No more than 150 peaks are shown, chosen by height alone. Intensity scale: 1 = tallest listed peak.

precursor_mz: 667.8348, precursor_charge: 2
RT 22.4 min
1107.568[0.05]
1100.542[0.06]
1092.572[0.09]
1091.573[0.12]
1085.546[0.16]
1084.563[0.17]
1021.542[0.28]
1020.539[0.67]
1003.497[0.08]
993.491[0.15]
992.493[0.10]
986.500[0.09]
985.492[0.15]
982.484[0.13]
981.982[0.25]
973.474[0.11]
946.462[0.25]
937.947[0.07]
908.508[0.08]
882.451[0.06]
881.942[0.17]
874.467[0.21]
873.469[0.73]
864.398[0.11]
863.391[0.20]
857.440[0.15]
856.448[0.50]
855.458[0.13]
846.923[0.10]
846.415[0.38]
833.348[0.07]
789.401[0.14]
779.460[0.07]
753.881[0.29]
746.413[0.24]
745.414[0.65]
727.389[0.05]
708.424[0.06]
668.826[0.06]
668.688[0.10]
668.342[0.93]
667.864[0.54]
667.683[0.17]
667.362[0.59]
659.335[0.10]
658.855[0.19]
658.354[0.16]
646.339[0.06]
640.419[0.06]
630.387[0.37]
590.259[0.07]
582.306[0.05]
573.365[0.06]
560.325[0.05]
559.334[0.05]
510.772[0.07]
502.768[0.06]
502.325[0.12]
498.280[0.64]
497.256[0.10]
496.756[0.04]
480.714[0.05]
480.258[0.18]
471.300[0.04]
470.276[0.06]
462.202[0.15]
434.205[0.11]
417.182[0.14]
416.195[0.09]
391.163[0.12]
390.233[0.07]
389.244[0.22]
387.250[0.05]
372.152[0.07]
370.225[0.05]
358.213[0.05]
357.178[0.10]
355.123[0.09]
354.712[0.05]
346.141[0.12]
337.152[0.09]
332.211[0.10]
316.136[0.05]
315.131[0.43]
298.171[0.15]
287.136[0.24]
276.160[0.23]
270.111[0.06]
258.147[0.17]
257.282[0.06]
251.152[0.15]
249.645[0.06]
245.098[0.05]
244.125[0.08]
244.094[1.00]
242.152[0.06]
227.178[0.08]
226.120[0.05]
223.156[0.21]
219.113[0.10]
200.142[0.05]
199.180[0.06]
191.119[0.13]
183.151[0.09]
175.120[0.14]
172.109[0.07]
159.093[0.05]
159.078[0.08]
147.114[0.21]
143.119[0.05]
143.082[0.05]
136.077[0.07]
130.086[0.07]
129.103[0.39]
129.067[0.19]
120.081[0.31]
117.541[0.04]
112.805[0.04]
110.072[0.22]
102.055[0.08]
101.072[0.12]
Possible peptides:
  AGDAFQDGALIEK - 0.99
Modified residues: none
Molecular formula: C58H91N15O21
Monoisotopic mass: 1333.6514 Da
Explained intensity: 46%
Cleavages seen: 11 of 12
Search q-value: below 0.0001
Protein match: PRD domain protein (DEACI_2005, A0A8S0VXS4)
Residues the ladder does not order: A1-G2
Interpreted peaks:
* 101.07 = a2+
* 102.06 = immonium E
* 120.08 = immonium F
* 129.07 = b2+
* 129.10 = y1-H2O+
* 130.09 = y1-NH3+
* 147.11 = y1+
* 191.12 = internal AF-CO
* 199.18 = internal LI-CO
* 219.11 = internal AF
* 227.18 = internal LI
* 242.15 = internal GAL
* 244.09 = b3+
* 245.10 = b3+ iso1
* 258.15 = y2-H2O+
* 276.16 = y2+
* 287.14 = a4+
* 315.13 = b4+
* 316.14 = b4+ iso1
* 357.18 = internal DGAL
* 372.15 = internal QDGA
* 389.24 = y3+
* 391.16 = internal FQD
* 434.21 = a5+
* 462.20 = b5+
* 502.33 = y4+
* 510.77 = y9++
* 573.37 = y5+
* 590.26 = b6+
* 630.39 = y6+
* 745.41 = y7+
* 746.41 = y7+ iso1
* 833.35 = b9+
* 855.46 = y8-H2O+
* 856.45 = y8-NH3+
* 873.47 = y8+
* 874.47 = y8+ iso1
* 1020.54 = y9+
* 1021.54 = y9+ iso1
* 1091.57 = y10+
* 1092.57 = y10+ iso1
Probably mixed in: RAAAQPLAEANAGSVFRNPPGDYAAR/4 at m/z 668.35, with y1+ 175.12, y4+ 480.26, b5+ 498.28, b7+ 708.42, b8+ 779.46, y8+ 846.42

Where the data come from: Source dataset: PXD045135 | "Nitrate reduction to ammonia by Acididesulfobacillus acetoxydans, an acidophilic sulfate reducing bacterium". The origin of the sample is Acididesulfobacillus acetoxydans. Protein digestion was performed with trypsin. Recorded with HCD fragmentation (instrument: Orbitrap Exploris 480).